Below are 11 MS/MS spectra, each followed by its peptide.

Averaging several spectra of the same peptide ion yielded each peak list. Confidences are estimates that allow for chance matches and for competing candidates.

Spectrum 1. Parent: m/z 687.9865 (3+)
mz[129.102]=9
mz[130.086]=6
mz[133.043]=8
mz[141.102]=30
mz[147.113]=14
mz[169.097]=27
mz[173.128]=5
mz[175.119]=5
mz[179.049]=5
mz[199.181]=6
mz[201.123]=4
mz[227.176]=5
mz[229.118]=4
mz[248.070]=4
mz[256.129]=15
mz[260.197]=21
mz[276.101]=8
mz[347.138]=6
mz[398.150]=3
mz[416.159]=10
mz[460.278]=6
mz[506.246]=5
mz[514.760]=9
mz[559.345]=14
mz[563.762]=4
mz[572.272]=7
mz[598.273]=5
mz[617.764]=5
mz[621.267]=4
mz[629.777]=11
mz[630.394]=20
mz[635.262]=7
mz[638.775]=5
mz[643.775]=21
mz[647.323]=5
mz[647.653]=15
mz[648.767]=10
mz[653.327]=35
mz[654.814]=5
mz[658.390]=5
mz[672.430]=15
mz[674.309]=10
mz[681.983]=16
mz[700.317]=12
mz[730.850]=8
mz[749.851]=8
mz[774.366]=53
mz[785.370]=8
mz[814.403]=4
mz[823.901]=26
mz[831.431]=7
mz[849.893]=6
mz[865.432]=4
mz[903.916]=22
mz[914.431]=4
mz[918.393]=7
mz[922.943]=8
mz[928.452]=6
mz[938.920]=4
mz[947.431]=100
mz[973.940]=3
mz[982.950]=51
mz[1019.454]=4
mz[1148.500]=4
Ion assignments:
y1 +C[+57.0215]	179.05
y3 +PA	347.14
y8	918.39
y10(2+) +C[+57.0215]R	617.76
y11(2+) +L	674.31
y12(2+) +L	730.85
y13(2+) +S	774.37
y14(2+) +V	823.90
y15(2+) +C[+57.0215]	903.92
y16(2+) +S	947.43
y17(2+) +A	982.95
b2 +PA	169.10
b3 +S	256.13
b4 +C[+57.0215]	416.16
y16-17(2+)	938.92
y17-18(2+)	973.94
b4-18	398.15
b15-17(2+)	849.89
a2	141.10
p-18(3+)	681.98
int(SL-28)	173.13
int(LL-28)	199.18
int(SL)	201.12
int(LL)	227.18
int(SC[+57.0215])	248.07
immonium C(cam)	133.04
Best match: PASC[+57.0215]VSLLC[+57.0215]RPAC[+57.0215]SRPAC[+57.0215], probability 0.99
Molecular formula: C82H140N28O26S4
Stretches of unproven order: C9-R10, P11-R15, P16-A17

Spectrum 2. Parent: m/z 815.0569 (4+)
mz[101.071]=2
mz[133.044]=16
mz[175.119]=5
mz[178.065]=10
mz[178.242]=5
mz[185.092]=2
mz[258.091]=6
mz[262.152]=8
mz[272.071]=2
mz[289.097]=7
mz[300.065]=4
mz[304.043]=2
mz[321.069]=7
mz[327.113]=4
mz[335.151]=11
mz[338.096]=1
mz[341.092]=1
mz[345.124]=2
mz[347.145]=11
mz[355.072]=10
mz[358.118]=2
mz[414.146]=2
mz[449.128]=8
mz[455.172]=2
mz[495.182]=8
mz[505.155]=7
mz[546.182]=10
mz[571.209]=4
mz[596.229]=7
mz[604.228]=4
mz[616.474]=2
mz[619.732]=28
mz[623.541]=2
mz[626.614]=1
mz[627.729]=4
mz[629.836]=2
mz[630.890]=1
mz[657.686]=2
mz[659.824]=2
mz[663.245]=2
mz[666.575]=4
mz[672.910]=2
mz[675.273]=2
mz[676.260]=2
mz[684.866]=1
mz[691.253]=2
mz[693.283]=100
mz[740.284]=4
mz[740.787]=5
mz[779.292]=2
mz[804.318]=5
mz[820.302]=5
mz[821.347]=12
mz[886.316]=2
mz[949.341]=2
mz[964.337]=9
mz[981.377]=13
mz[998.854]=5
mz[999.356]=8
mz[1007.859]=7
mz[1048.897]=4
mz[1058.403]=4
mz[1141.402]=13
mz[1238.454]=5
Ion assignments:
y1 +R	175.12
y2 +C[+57.0215]	335.15
y3 +C[+57.0215]	495.18
y4 +T	596.23
y5 +P	693.28
y5(2+)	347.15
y6 +Q	821.35
y7 +C[+57.0215]	981.38
y8 +C[+57.0215]	1141.40
y8(2+)	571.21
b2 +PS	185.09
y5-18	675.27
y5-17	676.26
y6-17	804.32
y7-17	964.34
int(QC[+57.0215])	289.10
int(C[+57.0215]C[+57.0215])	321.07
int(QC[+57.0215]C[+57.0215])	449.13
int(PQC[+57.0215]C[+57.0215])	546.18
immonium Q	101.07
immonium C(cam)	133.04
Best match: PSYSVSC[+57.0215]C[+57.0215]C[+57.0215]RPQC[+57.0215]C[+57.0215]QSVC[+57.0215]C[+57.0215]QPTC[+57.0215]C[+57.0215]R, probability 0.90
Molecular formula: C122H197N43O44S9
Stretches of unproven order: P1-S2, Y3-V17

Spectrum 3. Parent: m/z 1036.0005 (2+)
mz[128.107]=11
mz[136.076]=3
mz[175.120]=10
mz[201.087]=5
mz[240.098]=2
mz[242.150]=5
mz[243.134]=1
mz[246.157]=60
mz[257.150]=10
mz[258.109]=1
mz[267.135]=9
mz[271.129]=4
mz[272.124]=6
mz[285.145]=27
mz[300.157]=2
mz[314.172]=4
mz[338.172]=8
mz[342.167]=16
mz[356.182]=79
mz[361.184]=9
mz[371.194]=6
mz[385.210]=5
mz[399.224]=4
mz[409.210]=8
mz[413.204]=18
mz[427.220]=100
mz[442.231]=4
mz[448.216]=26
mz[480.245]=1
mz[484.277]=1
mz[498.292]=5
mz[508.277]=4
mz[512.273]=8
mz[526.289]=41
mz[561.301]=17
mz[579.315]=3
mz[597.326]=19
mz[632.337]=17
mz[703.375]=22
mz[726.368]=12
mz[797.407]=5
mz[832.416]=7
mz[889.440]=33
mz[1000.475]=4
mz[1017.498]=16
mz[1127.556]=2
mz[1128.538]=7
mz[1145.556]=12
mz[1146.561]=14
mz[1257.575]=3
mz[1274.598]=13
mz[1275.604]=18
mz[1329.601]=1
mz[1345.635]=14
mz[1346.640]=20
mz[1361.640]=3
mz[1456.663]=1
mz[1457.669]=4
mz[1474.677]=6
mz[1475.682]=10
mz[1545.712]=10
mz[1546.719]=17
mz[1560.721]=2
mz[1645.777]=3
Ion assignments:
y1 +R	175.12
y2 +A	246.16
y3 +D	361.18
y4 +S	448.22
y5 +L	561.30
y6 +A	632.34
y7 +A	703.38
y8 +E	832.42
y9 +G	889.44
y10 +Q	1017.50
y11 +Q	1145.56
y12 +E	1274.60
y13 +A	1345.64
y14 +E	1474.68
y15 +A	1545.71
b2 +[+42.0106]-LE	285.15
b3 +A	356.18
b4 +A	427.22
b5 +V	526.29
b6 +A	597.33
b7 +E	726.37
b8 +A	797.41
y10-17	1000.48
y11-18	1127.56
y11-17	1128.54
y12-17	1257.58
y14-18	1456.66
b2-18	267.14
b3-18	338.17
b4-18	409.21
b5-18	508.28
b6-18	579.32
a1	128.11
a2	257.15
a4	399.22
a5	498.29
int(EA)	201.09
int(EQ-18)	240.10
int(AAV)	242.15
int(EQ)	258.11
int(EAA)	272.12
int(VAE)	300.16
int(EAAV)	371.19
int(EAAL)	385.21
y11+i	1146.56
y12+i	1275.60
y13+i	1346.64
y14+i	1475.68
y15+i	1546.72
Best match: [+42.0106]-LEAAVAEAEQQGEAALSDAR, probability 0.99
Molecular formula: C85H139N25O35
Stretches of unproven order: L1-E2

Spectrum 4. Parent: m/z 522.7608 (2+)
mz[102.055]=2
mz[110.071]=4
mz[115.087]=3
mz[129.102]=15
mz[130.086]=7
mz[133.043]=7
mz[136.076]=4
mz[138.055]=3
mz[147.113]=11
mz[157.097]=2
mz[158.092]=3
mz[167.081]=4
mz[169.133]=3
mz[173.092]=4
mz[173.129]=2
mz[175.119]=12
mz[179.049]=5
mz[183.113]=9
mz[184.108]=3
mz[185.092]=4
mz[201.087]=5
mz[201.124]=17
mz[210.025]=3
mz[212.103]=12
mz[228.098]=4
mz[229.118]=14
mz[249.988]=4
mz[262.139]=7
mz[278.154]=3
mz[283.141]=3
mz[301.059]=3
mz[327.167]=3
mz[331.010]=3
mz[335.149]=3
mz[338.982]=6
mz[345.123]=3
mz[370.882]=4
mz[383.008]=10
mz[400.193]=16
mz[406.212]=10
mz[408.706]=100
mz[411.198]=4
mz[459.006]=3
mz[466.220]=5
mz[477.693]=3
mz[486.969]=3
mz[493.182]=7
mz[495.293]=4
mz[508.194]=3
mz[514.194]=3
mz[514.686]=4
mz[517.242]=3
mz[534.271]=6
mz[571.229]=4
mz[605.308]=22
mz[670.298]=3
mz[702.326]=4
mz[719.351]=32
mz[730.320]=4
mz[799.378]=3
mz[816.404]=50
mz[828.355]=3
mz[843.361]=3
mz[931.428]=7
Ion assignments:
y1 +K	147.11
y3 +C[+57.0215]V	406.21
y4 +Q	534.27
y5 +A	605.31
y6 +N	719.35
y7 +P	816.40
y7(2+)	408.71
y8 +D	931.43
y8(2+)	466.22
b2 +ID	229.12
y1-18	129.10
y1-17	130.09
y4-17	517.24
y6-17	702.33
y7-17	799.38
y7-17(2+)	400.19
a2	201.12
int(PN-28)	184.11
int(PN)	212.10
int(PNA)	283.14
int(PNAQ)	411.20
int(PNAQC[+57.0215])	571.23
int(PNAQC[+57.0215]V)	670.30
immonium C(cam)	133.04
Best match: IDPNAQC[+57.0215]VK, probability 0.99
Molecular formula: C43H73N13O15S
Stretches of unproven order: C7-V8

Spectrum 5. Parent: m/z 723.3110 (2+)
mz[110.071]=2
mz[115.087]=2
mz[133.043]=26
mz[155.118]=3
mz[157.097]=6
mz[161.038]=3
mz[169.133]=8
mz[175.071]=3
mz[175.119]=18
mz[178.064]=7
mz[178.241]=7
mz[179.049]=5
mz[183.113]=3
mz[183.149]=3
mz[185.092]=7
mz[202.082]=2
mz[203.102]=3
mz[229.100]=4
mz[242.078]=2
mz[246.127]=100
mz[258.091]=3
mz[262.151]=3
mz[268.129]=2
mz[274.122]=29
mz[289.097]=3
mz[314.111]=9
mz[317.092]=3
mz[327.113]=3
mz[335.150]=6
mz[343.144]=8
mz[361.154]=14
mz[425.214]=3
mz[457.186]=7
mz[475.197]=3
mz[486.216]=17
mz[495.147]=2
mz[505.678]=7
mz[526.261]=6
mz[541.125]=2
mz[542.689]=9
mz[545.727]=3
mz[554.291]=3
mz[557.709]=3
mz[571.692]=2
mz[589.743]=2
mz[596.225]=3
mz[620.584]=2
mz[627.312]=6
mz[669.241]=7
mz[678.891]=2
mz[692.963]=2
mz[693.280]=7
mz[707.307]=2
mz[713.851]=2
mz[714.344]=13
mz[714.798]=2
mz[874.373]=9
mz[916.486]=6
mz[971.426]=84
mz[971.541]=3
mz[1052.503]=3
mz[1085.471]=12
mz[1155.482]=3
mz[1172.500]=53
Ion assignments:
y1 +R	175.12
y2 +S	262.15
y3 +Y	425.21
y4 +T	526.26
y5 +T	627.31
y6 +S	714.34
y7 +C[+57.0215]	874.37
y8 +P	971.43
y8(2+)	486.22
y9 +N	1085.47
y10 +S	1172.50
b2 +C[+57.0215]I	274.12
b3 +S	361.15
b4 +N	475.20
y10-17	1155.48
b3-18	343.14
b4-18	457.19
a1	133.04
a2	246.13
p-17(2+)	714.80
int(TT-18)	185.09
int(SN)	202.08
int(TT)	203.10
int(PC[+57.0215])	258.09
Best match: C[+57.0215]ISNPC[+57.0215]STTYSR, probability 0.99
Molecular formula: C57H92N18O22S2
Stretches of unproven order: C1-I2

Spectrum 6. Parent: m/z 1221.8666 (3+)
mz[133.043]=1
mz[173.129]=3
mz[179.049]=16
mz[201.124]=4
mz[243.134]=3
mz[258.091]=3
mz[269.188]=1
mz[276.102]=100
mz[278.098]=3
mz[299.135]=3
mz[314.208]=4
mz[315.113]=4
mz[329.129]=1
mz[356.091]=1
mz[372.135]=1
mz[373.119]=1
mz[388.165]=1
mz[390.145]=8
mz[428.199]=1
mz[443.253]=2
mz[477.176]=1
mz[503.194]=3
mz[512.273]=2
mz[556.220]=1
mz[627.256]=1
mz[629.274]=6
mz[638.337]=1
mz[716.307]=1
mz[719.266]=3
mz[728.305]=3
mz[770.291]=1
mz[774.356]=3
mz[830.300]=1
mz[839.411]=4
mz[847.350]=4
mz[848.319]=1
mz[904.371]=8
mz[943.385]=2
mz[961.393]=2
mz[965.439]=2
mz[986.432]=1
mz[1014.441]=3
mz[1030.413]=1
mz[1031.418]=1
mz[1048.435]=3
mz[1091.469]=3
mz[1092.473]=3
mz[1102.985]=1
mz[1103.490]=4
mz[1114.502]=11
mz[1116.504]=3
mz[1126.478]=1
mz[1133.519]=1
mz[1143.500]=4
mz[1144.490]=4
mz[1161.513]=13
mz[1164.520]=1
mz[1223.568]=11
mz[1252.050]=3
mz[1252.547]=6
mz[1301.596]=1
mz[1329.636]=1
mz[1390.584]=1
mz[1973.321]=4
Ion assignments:
y1 +C[+57.0215]	179.05
y2 +P	276.10
y3 +N	390.15
y4 +S	477.18
y7 +PC[+57.0215]L	847.35
y8 +G	904.37
y10 +PI	1114.50
y12 +SK	1329.64
y20(2+)	1102.99
y23(2+) +PSN	1252.05
b2 +SL	201.12
b3 +L	314.21
b4 +E	443.25
b7 +SED	774.36
b9 +C[+57.0215]N	1048.44
b10 +L	1161.51
y2-18	258.09
y3-18	372.14
y3-17	373.12
y18-18(2+)	965.44
b5-18	512.27
b9-18	1030.41
b10-18	1143.50
b10-17	1144.49
a2	173.13
a10	1133.52
int(LE)	243.13
int(PSN)	299.14
int(GPC[+57.0215])	315.11
int(PC[+57.0215]A)	329.13
int(C[+57.0215]NL)	388.17
int(IGPC[+57.0215])	428.20
int(DC[+57.0215]NL)	503.19
int(PSNPC[+57.0215])	556.22
int(PSNPC[+57.0215]A)	627.26
int(PIGPC[+57.0215]L)	638.34
immonium C(cam)	133.04
b9-18+i	1031.42
y23(2+)+i	1252.55
Best match: SLLESEDC[+57.0215]NLPSNPC[+57.0215]ATTNAC[+57.0215]SKPIGPC[+57.0215]LSNPC[+57.0215], probability 0.90
Molecular formula: C147H239N43O56S5
Stretches of unproven order: S1-L2, S5-D7, C8-N9, P11-N13, P14-C21, S22-K23, P24-I25, P27-L29

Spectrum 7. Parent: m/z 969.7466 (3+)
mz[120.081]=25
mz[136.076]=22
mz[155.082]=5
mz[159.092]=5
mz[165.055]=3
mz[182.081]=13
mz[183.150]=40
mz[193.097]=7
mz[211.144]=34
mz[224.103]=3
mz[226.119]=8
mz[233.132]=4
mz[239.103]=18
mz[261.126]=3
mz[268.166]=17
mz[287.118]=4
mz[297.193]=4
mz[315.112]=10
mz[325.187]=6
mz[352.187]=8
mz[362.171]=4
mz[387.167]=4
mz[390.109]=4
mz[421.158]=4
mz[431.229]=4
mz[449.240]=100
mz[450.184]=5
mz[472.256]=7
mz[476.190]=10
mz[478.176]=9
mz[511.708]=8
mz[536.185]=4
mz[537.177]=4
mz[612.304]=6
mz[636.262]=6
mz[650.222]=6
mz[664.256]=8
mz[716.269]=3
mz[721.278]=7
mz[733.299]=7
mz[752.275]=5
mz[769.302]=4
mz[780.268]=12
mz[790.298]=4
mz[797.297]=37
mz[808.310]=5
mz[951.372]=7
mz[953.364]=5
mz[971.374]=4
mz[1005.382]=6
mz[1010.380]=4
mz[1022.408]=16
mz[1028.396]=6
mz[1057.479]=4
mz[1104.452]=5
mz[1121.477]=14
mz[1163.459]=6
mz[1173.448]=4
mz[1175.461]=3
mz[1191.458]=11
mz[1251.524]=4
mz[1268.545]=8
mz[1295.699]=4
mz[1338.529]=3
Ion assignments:
y1 +Y	182.08
y2 +G	239.10
y3 +L	352.19
y4 +P	449.24
y5 +Y	612.30
b2 +M[+15.9949]L	261.13
b3 +C[+57.0215]	421.16
b4 +D	536.19
b5 +N	650.22
b6 +F	797.30
b8 +PG	951.37
b9 +A	1022.41
b10 +V	1121.48
b11 +F	1268.55
y4-18	431.23
b6-64	733.30
b6-17	780.27
b9-17	1005.38
b10-64	1057.48
b10-17	1104.45
b11-17	1251.52
a2	233.13
a6	769.30
int(PG)	155.08
int(PL-28)	183.15
int(PL)	211.14
int(PGA)	226.12
int(PLG)	268.17
int(PGC[+57.0215])	315.11
int(PGAV)	325.19
int(C[+57.0215]DN)	390.11
int(PGAVF)	472.26
int(PGC[+57.0215]Y)	478.18
int(C[+57.0215]DNF)	537.18
int(PGC[+57.0215]YW)	664.26
int(PGC[+57.0215]YWG)	721.28
immonium F	120.08
immonium Y	136.08
immonium W	159.09
Best match: M[+15.9949]LC[+57.0215]DNFPGAVFPGC[+57.0215]YWGSYGYPLGY, probability 0.99
Molecular formula: C136H179N29O37S3
Stretches of unproven order: M1-L2, P7-G8, P12-G20

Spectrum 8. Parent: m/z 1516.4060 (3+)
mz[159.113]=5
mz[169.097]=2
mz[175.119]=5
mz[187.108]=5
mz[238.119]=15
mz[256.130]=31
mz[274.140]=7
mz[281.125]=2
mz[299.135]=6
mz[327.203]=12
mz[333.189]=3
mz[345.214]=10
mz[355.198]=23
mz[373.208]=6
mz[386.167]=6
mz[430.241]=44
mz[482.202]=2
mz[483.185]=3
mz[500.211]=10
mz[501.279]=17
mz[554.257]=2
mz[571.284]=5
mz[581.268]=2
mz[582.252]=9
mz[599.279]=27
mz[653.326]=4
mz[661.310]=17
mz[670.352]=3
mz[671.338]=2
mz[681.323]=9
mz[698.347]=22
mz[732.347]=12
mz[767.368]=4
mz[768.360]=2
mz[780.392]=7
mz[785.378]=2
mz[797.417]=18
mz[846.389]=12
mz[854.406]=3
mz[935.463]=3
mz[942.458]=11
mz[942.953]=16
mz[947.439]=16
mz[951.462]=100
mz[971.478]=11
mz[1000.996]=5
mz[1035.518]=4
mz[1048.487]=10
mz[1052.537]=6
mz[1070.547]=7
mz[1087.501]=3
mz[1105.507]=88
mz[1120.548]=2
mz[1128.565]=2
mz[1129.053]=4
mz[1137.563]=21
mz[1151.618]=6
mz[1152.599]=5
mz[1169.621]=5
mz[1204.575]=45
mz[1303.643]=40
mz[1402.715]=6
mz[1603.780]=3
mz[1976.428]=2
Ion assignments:
y1 +R	175.12
y3 +SA	333.19
y4 +P	430.24
y5 +A	501.28
y6 +C[+57.0215]	661.31
y7 +A	732.35
y8 +N	846.39
y9 +T	947.44
y10 +T	1048.49
y11 +G	1105.51
y12 +V	1204.58
y13 +V	1303.64
y14 +V	1402.72
y16 +SN	1603.78
y19(2+) +PSN	951.46
y20(2+) +V	1001.00
b22(2+)	1137.56
y11-18	1087.50
y19-18(2+)	942.46
y19-17(2+)	942.95
int(VS-28)	159.11
int(AP)	169.10
int(VS)	187.11
int(APS-18)	238.12
int(APS)	256.13
int(TTA)	274.14
int(PSN-18)	281.13
int(PSN)	299.14
int(VSSV)	373.21
int(PSNS)	386.17
int(PSNSN)	500.21
int(PSNSNV)	599.28
Best match: [+42.0106]-SRGGVVC[+57.0215]GDLC[+57.0215]ASTTAPVVSTRVSSVPSNSNVVVGTTNAC[+57.0215]APSAR, probability 0.90
Molecular formula: C184H312N60O68S3
Stretches of unproven order: S1-R22, V23-S25, P27-N29, S30-N31, S43-A44

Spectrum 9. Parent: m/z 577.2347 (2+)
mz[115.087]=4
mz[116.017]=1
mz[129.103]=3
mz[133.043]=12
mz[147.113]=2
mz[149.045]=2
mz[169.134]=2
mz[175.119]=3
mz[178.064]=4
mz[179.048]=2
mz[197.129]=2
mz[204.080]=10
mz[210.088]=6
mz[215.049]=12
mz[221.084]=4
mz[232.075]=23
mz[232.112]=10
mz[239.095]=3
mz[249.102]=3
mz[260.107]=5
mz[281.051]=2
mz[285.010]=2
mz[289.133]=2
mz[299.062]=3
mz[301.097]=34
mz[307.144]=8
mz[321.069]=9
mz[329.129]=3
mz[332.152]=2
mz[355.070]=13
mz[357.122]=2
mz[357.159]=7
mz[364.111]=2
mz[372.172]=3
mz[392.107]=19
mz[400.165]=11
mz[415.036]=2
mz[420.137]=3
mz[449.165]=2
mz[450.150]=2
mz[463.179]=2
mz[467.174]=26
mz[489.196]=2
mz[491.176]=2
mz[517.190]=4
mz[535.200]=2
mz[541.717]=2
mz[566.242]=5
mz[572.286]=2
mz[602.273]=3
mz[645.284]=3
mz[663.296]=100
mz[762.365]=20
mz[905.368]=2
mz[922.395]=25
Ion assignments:
y1 +K	147.11
y2 +C[+57.0215]	307.14
y3 +C[+57.0215]	467.17
y4 +V	566.24
y5 +P	663.30
y5(2+)	332.15
y6 +V	762.37
y7 +C[+57.0215]	922.40
y8(2+) +C[+57.0215]	541.72
b2 +AC[+57.0215]	232.08
b3 +C[+57.0215]	392.11
b4 +V	491.18
y1-18	129.10
y2-18	289.13
y3-18	449.17
y3-17	450.15
y7-17	905.37
a2	204.08
a3	364.11
a4	463.18
int(VP-28)	169.13
int(VP)	197.13
int(C[+57.0215]V-28)	232.11
int(C[+57.0215]V)	260.11
int(C[+57.0215]C[+57.0215])	321.07
int(C[+57.0215]VP)	357.16
int(C[+57.0215]C[+57.0215]V)	420.14
int(C[+57.0215]C[+57.0215]VP)	517.19
immonium C(cam)	133.04
Best match: AC[+57.0215]C[+57.0215]VPVC[+57.0215]C[+57.0215]K, probability 0.99
Molecular formula: C44H76N14O14S4
Stretches of unproven order: none

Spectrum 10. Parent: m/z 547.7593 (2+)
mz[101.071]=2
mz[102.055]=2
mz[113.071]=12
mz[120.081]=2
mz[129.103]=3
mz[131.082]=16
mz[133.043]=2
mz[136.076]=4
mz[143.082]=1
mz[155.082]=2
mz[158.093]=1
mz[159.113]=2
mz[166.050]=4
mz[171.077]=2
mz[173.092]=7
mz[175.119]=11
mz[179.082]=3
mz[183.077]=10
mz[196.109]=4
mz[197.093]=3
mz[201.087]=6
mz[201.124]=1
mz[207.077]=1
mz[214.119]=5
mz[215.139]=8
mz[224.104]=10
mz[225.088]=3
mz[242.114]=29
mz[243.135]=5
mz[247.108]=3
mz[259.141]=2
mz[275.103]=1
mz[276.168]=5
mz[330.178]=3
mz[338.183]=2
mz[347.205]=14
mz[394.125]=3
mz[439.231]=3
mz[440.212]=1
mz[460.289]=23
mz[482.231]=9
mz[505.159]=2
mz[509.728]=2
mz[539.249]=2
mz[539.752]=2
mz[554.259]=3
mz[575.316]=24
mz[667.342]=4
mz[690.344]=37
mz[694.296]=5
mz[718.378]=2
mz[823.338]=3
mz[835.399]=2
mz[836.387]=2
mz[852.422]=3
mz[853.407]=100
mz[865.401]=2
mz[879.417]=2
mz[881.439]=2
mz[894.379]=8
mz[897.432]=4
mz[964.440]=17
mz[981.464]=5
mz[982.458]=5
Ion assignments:
y1 +R	175.12
y2 +T	276.17
y3 +A	347.21
y4 +I	460.29
y5 +D	575.32
y6 +D	690.34
y7 +Y	853.41
y8 +Q	981.46
b2 +[+42.0106]-AQ	242.11
y1-17	158.09
y2-17	259.14
y3-17	330.18
y7-18	835.40
y7-17	836.39
y8-17	964.44
y8-18(2+)	482.23
b2-18	224.10
b2-17	225.09
a2	214.12
p-17(2+)	539.25
int(AT-18)	155.08
int(AT)	173.09
int(YDD)	394.13
immonium Q	101.07
immonium Y	136.08
p-17(2+)+i	539.75
y8+i	982.46
Best match: [+42.0106]-AQYDDIATR, probability 0.99
Molecular formula: C46H71N13O18
Stretches of unproven order: none

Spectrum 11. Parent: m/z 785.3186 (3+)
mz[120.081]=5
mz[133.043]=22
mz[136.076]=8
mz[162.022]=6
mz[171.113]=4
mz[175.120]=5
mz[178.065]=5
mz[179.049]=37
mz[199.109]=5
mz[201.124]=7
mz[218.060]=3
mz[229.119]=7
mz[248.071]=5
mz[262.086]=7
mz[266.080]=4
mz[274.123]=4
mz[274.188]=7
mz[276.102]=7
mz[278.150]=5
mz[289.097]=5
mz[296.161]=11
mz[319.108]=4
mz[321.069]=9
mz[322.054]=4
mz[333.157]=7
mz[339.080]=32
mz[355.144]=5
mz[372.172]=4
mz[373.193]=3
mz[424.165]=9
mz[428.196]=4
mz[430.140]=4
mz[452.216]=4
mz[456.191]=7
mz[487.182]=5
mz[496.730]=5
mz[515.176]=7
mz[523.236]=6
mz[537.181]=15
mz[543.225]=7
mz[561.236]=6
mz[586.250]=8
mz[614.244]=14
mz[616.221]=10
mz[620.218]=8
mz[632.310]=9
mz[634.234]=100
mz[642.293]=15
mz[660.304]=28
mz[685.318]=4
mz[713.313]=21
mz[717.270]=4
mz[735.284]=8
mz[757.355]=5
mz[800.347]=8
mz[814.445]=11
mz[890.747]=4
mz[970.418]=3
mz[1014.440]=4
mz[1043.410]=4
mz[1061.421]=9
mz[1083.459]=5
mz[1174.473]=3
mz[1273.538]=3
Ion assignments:
y1 +C[+57.0215]	179.05
y2 +C[+57.0215]	339.08
y4 +PT	537.18
y5 +P	634.23
y6 +T	735.28
b2 +VE	229.12
b6	660.30
b7 +P	757.36
b9 +PC[+57.0215]	1014.44
b10 +C[+57.0215]	1174.47
b11 +V	1273.54
y2-18	321.07
y5-18	616.22
y6-18	717.27
b6-18	642.29
a2	201.12
a6	632.31
int(TP-28)	171.11
int(TP)	199.11
int(SC[+57.0215])	248.07
int(TC[+57.0215])	262.09
int(C[+57.0215]L)	274.12
int(TPP-18)	278.15
int(TPP)	296.16
int(GTC[+57.0215])	319.11
int(PPC[+57.0215])	355.14
int(C[+57.0215]TPP)	456.19
int(PPC[+57.0215]C[+57.0215])	515.18
int(PPC[+57.0215]C[+57.0215]V)	614.24
int(PPC[+57.0215]C[+57.0215]VV)	713.31
immonium C(cam)	133.04
Best match: VEGTC[+57.0215]LPPC[+57.0215]C[+57.0215]VVSC[+57.0215]TPPTC[+57.0215]C[+57.0215], probability 0.99
Molecular formula: C93H152N26O33S6
Stretches of unproven order: V1-E2, G3-L6, P8-C9, V12-C14, P17-T18

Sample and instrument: Organism: Homo sapiens. Peptides were fragmented with HCD.